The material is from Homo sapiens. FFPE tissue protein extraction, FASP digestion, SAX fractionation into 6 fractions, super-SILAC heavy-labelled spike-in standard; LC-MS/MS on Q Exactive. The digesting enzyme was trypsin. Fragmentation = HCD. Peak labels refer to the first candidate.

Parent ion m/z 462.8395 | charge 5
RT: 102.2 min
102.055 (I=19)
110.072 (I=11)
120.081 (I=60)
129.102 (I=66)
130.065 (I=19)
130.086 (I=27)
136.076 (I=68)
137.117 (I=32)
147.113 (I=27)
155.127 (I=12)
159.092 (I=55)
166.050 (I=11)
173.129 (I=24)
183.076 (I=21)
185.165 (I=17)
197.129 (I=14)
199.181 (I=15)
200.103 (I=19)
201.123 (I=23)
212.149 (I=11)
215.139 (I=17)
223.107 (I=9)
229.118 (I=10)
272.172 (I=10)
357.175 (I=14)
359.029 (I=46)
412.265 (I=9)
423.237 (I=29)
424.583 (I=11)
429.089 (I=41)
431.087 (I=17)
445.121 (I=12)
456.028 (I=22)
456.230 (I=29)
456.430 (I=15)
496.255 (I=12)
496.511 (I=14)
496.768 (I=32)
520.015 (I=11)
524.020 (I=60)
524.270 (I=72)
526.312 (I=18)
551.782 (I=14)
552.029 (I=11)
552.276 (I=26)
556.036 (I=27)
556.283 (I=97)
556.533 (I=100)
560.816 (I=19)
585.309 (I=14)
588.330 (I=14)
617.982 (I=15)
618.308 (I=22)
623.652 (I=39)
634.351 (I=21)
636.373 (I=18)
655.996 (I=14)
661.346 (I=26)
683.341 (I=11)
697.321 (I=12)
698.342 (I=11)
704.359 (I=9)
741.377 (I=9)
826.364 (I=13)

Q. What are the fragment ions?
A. imm. E = 102.055 | imm. F = 120.081 | y1-H2O = 129.102 | y1-NH3 = 130.086 | y1 = 147.113 | imm. W = 159.092 | b2-NH3 = 183.076 | b2 = 200.103 | y9^3 = 423.237 | y7^2 = 496.768 | y8^2 = 560.816 | y13^3 = 585.309 | y14^3 = 623.652 | y9^2 = 634.351 | y15^3 = 661.346 | y16^3 = 704.359

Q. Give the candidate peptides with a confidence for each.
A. AQEIDRSNEFKNLREFWK
P(correct): 0.99
Close rivals: none

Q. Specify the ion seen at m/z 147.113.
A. m/z 147.113 = y1; the last residue (K), charge 1+.

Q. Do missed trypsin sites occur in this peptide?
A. 3, after R6, K11 and R14.